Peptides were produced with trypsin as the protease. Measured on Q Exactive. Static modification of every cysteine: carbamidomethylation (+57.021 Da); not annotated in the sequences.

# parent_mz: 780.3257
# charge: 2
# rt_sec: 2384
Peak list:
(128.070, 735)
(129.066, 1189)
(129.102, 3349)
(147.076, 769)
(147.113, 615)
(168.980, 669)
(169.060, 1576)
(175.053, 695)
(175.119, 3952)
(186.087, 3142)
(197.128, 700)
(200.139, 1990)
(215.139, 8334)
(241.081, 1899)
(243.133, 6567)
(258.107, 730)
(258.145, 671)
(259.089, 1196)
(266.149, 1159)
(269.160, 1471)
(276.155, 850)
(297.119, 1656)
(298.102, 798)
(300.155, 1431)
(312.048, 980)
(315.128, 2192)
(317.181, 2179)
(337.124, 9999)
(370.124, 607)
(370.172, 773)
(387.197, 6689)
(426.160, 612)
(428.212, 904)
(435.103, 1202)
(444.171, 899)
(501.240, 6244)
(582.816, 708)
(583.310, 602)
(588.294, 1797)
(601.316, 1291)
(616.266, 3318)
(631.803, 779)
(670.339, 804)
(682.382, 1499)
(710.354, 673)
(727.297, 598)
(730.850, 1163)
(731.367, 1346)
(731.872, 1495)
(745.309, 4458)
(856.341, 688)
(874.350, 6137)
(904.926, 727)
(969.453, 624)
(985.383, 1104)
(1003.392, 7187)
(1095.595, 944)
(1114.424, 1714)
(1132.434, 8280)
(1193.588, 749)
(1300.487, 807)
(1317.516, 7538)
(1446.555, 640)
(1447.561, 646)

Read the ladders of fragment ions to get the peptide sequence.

Given a precursor m/z of 780.3257 and a charge of 2+, the neutral mass equals 1558.637 Da.

Reading the y ions from the C-terminus, with water plus a proton (19.018) as the start:
y1 175.119: +156.101 = R
y3 387.197: +212.078 = a gap, perhaps D + P
y4 501.240: +114.043 = N
y5 616.266: +115.026 = D
y6 745.309: +129.043 = E
y7 874.350: +129.041 = E
y8 1003.392: +129.042 = E
y9 1132.434: +129.042 = E
y11 1317.516: +185.082 = a gap, perhaps A + N, or G + Q
y12 1446.555: +129.039 = E
MH+ exceeds the last y ion by 113.09, corresponding to L/I

b fragments, read from the N-terminus, starting with one proton (1.007):
b2 243.133: +242.126 = a gap, perhaps E + L/I, or K + N
b3 300.155: +57.022 = G
b4 428.212: +128.057 = Q

These steps get as far as LEGQEEEEDN(212.078 Da)R, leaving the gaps open. I and L are not distinguished.

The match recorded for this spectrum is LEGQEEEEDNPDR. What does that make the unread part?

PD accounts for the 212.078 gap (calc. 212.080).
Peptide mass: 1558.638 Da (calculated).

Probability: 99%
Annotation: [(215.139, "a2"), (1132.434, "y9"), (1317.516, "y11"), (1003.392, "y8"), (387.197, "y3"), (243.133, "b2"), (501.240, "y4"), (874.350, "y7"), (745.309, "y6"), (175.119, "y1"), (616.266, "y5"), (186.087, "internal GQ"), (315.128, "internal EGQ"), (241.081, "internal EE-H2O"), (1114.424, "y9-H2O"), (297.119, "internal EGQ-H2O"), (300.155, "b3"), (259.089, "internal EE"), (985.383, "y8-H2O"), (428.212, "b4"), (444.171, "internal EGQE"), (1300.487, "y11-NH3"), (370.172, "y3-NH3"), (258.107, "internal QE"), (856.341, "y7-H2O"), (1447.561, "y12 iso1"), (1446.555, "y12"), (727.297, "y6-H2O")]